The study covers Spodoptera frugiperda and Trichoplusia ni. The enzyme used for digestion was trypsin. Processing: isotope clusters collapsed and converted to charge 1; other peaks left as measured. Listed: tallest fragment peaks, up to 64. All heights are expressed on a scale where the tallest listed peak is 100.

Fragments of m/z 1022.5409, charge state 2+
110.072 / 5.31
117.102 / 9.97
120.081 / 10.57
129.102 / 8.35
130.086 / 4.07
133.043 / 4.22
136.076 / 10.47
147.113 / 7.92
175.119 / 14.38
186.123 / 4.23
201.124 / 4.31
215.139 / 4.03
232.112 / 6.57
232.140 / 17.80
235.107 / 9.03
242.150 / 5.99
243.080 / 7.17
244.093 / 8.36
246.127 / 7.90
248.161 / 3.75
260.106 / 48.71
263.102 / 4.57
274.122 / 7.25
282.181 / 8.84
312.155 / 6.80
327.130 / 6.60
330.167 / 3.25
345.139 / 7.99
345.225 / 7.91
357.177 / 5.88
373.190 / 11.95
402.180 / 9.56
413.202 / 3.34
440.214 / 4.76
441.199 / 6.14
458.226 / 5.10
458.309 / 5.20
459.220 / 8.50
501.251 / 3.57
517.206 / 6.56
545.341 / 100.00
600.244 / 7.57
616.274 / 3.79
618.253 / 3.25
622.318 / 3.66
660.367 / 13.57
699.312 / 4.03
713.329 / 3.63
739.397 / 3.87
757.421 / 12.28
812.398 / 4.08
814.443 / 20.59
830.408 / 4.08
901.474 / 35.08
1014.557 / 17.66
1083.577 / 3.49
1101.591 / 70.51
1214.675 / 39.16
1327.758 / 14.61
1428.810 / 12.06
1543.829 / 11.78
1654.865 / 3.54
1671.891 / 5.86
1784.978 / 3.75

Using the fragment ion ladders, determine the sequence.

From precursor m/z 1022.5409 and charge 2+, the neutral mass comes to 2043.067 Da.

y ladder (C-terminus first), start = water + proton (19.018):
y1 175.119: +156.101 = R
y2 232.140: +57.021 = G
y3 345.225: +113.085 = L/I
y4 458.309: +113.084 = L/I
y5 545.341: +87.032 = S
y6 660.367: +115.026 = maybe D
y7 757.421: +97.054 = P
y8 814.443: +57.022 = G
y9 901.474: +87.031 = S
y10 1014.557: +113.083 = L/I
y11 1101.591: +87.034 = S
y12 1214.675: +113.084 = L/I
y13 1327.758: +113.083 = L/I
y14 1428.810: +101.052 = T
y15 1543.829: +115.019 = D
y16 1671.891: +128.062 = Q
y17 1784.978: +113.087 = L/I
Intact peptide (MH+) less the final y ion: 259.10 = a gap that may be C(+57.02) + V, or M + Q (this step gives no order)

Reading from the N-terminal end, the b series starts at a proton (1.007):
b2 260.106: +259.099 = a gap that may be C(+57.02) + V, or M + Q (this step gives no order)
b3 373.190: +113.084 = L/I
b4 501.251: +128.061 = Q
b5 616.274: +115.023 = D
b7 830.408: +214.134 = a gap that may be L/I + T (this step gives no order)

So far the sequence reads [259.099 Da]LQDTLLSLSGP[115.026 Da]SLLGR, with masses in place of the unread parts. L stands for leucine or isoleucine, which have the same mass.

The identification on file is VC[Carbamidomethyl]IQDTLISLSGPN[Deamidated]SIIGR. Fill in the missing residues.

259.099: VC[Carbamidomethyl], 259.099 by calculation
115.026: N[Deamidated], 115.027 by calculation
Its calculated mass is 2043.067 Da, and the precursor gives 2043.067.

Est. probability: 99%
Annotated peaks: 175.119: y1+ | 232.140: y2+ | 345.225: y3+ | 458.309: y4+ | 545.341: y5+ | 660.367: y6+ | 757.421: y7+ | 814.443: y8+ | 901.474: y9+ | 1014.557: y10+ | 1101.591: y11+ | 1214.675: y12+ | 1327.758: y13+ | 1428.810: y14+ | 1543.829: y15+ | 1671.891: y16+ | 1784.978: y17+ | 260.106: b2+ | 373.190: b3+ | 501.251: b4+ | 616.274: b5+ | 830.408: b7+ | 1083.577: y11-H2O+ | 1654.865: y16-NH3+ | 699.312: b6-H2O+ | 812.398: b7-H2O+ | 232.112: a2+ | 201.124: IS internal | 215.139: TL internal | 242.150: IQ internal | 244.093: QD internal | 246.127: C[Carbamidomethyl]I-CO internal | 274.122: C[Carbamidomethyl]I internal | 312.155: DTL-H2O internal | 327.130: QDT-H2O internal | 330.167: DTL internal | 345.139: QDT internal | 357.177: IQD internal | 402.180: C[Carbamidomethyl]IQ internal | 413.202: PN[Deamidated]SI internal | 458.226: IQDT internal | 517.206: C[Carbamidomethyl]IQD internal | 133.043: C(cam) immonium